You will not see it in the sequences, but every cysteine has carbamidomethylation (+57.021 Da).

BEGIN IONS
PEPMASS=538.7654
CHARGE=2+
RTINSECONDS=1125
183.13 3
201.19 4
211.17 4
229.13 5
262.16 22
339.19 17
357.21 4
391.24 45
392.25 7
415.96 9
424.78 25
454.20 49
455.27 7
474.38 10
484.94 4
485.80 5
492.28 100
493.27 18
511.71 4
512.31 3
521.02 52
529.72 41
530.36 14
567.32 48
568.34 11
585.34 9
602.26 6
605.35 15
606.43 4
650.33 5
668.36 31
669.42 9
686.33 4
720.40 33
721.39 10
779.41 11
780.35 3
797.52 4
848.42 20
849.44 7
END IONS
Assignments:
- y2, 262.16
- y3, 391.24
- y4, 492.28
- y5, 605.35
- y6, 720.40
- y7, 848.42
- y7^2, 424.78
- y8^2, 474.38
- b2, 229.13
- b3, 357.21
- b5, 585.34
- b6, 686.33
- y7-H2O^2, 415.96
- b2-H2O, 211.17
- b3-H2O, 339.19
- b4-H2O, 454.20
- b5-H2O, 567.32
- b6-H2O, 668.36
- b7-H2O, 797.52
- a2, 201.19
- precursor-H2O^2, 529.72
- y3 M+1, 392.25
- y4 M+1, 493.27
- y5 M+1, 606.43
- b6-H2O M+1, 669.42
- y6 M+1, 721.39
- y7 M+1, 849.44
Sequence: EVQDLTESR - 0.99
Mods: none | Chemical formula: C43H73N13O19 | Error: +1.6 ppm | Bonds covered: 7 of 8 | Order taken from the database: S8-R9

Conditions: Synthetic tryptic peptides representing human proteins were made in pools of about 1,000 peptides and measured by LC-MS/MS. Runs differ by peptide pool and by fragmentation method (HCD, CID, ETD, EThCD), to build a spectral library for deep-learning spectrum prediction. The sample: run type: standard; material: synthetic tryptic peptide pool. Acquired on Orbitrap Fusion ETD with CID. Low-resolution MS/MS; allow 0.5 m/z on fragment masses. Material: synthetic peptides.